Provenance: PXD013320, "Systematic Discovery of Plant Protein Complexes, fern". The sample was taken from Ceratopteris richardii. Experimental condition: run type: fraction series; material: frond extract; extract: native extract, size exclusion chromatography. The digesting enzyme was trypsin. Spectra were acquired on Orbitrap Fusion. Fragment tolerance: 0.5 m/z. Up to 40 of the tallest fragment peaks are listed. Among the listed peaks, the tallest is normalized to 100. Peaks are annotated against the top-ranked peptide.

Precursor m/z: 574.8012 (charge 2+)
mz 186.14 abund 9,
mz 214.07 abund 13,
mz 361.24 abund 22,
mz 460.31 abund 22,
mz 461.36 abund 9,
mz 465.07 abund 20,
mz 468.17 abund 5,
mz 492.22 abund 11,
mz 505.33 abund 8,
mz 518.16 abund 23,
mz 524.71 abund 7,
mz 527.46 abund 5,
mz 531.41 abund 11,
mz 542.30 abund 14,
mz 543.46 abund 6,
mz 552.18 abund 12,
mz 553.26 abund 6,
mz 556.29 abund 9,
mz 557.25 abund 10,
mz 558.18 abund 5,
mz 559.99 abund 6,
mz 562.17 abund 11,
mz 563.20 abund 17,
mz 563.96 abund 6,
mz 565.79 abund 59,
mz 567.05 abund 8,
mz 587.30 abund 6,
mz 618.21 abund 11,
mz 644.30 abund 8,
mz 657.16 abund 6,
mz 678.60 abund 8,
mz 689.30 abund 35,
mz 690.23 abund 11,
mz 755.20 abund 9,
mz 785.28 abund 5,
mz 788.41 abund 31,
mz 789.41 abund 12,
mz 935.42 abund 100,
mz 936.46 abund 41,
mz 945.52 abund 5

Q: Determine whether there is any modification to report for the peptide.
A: No, none to report.

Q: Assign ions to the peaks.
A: 505.33 = y5 | 618.21 = y6 +L | 689.30 = y7 +A | 788.41 = y8 +V | 935.42 = y9 +F | 468.17 = y9++ | 214.07 = b2 +NV | 361.24 = b3 +F | 460.31 = b4 +V | 531.41 = b5 +A | 644.30 = b6 +L | 945.52 = b9 +DGE | 186.14 = a2 or y2-H2O | 565.79 = p-H2O++ | 461.36 = b4 13C | 690.23 = y7 13C | 789.41 = y8 13C | 936.46 = y9 13C

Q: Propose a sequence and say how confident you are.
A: NVFVALDGEGK
P(correct): 99%